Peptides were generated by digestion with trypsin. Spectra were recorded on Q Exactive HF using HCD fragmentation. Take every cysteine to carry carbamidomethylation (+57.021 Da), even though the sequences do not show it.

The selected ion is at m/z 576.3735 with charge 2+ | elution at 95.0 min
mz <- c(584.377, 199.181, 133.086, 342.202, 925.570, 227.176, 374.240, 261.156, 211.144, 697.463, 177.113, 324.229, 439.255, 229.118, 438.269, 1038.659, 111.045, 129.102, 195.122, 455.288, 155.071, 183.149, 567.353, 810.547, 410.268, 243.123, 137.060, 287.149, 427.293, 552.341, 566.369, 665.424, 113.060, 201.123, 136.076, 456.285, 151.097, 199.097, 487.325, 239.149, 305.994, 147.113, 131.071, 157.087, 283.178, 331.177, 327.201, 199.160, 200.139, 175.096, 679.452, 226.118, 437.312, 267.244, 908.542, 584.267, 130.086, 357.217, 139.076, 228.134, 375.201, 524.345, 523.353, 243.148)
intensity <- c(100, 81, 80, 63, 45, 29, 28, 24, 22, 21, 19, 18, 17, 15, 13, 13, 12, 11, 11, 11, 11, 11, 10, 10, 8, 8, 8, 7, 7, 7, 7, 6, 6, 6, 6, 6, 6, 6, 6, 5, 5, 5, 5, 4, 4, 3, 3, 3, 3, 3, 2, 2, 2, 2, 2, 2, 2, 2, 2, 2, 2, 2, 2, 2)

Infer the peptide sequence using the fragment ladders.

With a charge of 2+, the precursor at m/z 576.3735 amounts to 1150.732 Da as a neutral molecule.

y series, C-terminal end first, starting from the mass of water plus a proton (19.018):
y1 147.113: +128.095 = K
y2 261.156: +114.043 = N
y3 374.240: +113.084 = L/I
y4 487.325: +113.085 = L/I
y5 584.377: +97.052 = P
y6 697.463: +113.086 = L/I
y7 810.547: +113.084 = L/I
y8 925.570: +115.023 = D
y9 1038.659: +113.089 = L/I
Gap from the last y ion to MH+: 113.08 = L/I

b series, reading in from the N-terminus, initial value a proton (1.007):
b2 227.176: +226.169 = a mass that would fit L/I + L/I
b3 342.202: +115.026 = D
b4 455.288: +113.086 = L/I
b6 665.424: +210.136 = a gap that could be L/I + P

The peptide ILDLLPLLNK is the match, with a theoretical mass of 1150.733 Da. The ladders do not distinguish L from I.

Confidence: confident
Ions assigned: [(147.113, "y1"), (261.156, "y2"), (374.240, "y3"), (487.325, "y4"), (584.377, "y5"), (697.463, "y6"), (810.547, "y7"), (925.570, "y8"), (1038.659, "y9"), (227.176, "b2"), (342.202, "b3"), (455.288, "b4"), (665.424, "b6"), (129.102, "y1-H2O"), (130.086, "y1-NH3"), (243.148, "y2-H2O"), (357.217, "y3-NH3"), (567.353, "y5-NH3"), (908.542, "y8-NH3"), (199.181, "a2"), (427.293, "a4"), (183.149, "int(LP-CO)"), (200.139, "int(LN-CO)"), (201.123, "int(LD-CO)"), (211.144, "int(LP)"), (228.134, "int(LN)"), (229.118, "int(LD)"), (324.229, "int(LLP)"), (437.312, "int(LLPL)"), (438.269, "int(PLLN)"), (439.255, "int(DLLP)")]